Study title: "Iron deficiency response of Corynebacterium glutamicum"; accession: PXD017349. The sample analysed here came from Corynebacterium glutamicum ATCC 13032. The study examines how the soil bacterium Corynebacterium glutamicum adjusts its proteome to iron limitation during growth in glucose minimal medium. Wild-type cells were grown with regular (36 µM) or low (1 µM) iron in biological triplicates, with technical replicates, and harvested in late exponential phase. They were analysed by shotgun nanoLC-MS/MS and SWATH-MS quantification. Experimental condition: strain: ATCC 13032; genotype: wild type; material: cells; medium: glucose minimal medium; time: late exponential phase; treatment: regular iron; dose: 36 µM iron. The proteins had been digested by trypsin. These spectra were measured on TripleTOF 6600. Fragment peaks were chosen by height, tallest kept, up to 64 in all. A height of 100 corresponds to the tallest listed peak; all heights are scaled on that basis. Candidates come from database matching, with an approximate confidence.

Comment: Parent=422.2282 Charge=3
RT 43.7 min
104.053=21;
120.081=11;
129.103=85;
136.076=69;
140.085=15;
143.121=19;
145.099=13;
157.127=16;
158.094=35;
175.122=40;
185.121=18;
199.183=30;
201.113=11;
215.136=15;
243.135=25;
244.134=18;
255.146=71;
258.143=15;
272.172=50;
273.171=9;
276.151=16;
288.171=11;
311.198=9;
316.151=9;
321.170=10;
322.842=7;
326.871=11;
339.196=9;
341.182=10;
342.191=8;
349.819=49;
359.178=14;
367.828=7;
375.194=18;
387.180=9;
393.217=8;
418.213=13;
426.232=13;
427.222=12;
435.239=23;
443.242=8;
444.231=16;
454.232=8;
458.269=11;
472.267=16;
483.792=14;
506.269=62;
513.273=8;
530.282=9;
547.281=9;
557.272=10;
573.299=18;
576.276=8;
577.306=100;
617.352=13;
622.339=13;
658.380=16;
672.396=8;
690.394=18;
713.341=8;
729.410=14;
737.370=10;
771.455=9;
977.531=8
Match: MKDSILAAYPR (confidence 0.98)
Modifications: none; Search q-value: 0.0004; From protein: Predicted glycosyltransferases (Cgl1117, Q8NRD5); Protein's organism: Corynebacterium glutamicum; Residues whose order the peaks leave open: M1-I5
Matched peaks:
104.053: imm. M
136.076: imm. Y
158.094: y1-NH3
175.122: y1
255.146: y2-NH3
272.172: y2
316.151: internal DSI
418.213: y3-NH3
435.239: y3
506.269: y4
557.272: b5-H2O
577.306: y5
690.394: y6